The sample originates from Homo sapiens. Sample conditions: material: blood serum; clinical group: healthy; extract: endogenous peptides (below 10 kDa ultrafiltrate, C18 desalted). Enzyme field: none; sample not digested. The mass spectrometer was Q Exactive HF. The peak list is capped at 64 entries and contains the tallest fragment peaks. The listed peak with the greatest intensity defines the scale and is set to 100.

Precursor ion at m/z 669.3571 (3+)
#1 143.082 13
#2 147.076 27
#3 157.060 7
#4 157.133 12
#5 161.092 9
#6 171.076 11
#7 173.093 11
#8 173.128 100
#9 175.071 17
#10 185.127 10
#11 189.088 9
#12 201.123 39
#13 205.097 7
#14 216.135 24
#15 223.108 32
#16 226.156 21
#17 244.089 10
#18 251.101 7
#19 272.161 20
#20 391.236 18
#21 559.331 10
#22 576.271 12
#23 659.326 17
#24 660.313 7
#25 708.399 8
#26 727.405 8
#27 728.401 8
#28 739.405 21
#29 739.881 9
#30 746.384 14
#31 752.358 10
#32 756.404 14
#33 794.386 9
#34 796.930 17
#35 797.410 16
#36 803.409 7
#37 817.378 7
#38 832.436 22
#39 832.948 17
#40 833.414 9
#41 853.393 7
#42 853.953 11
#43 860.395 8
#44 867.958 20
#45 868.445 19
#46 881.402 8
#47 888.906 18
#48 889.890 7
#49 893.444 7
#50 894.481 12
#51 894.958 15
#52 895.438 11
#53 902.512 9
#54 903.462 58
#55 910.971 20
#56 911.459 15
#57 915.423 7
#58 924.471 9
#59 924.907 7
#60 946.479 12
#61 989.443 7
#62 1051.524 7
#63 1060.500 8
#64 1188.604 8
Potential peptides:
  SIAAATGFVKKDQLGKNEE (highly likely)
Mods: none | Theoretical neutral mass: 2005.0480 Da | Share of listed intensity explained: 36% | Bond coverage: 7 of 18 | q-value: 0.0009 | Protein's organism: Homo sapiens | Neutral mass: 2005.049 Da | Residues whose order the peaks leave open: S1-I2, G7-V9, K10-L14, G15-E19
Identified fragments: 576.271 y5 | 1188.604 y10 | 746.384 y13^2 | 796.930 y14^2 | 832.436 y15^2 | 867.958 y16^2 | 903.462 y17^2 | 201.123 b2 | 272.161 b3 | 915.423 y8-NH3 | 894.481 y17-H2O^2 | 894.958 y17-NH3^2 | 173.128 a2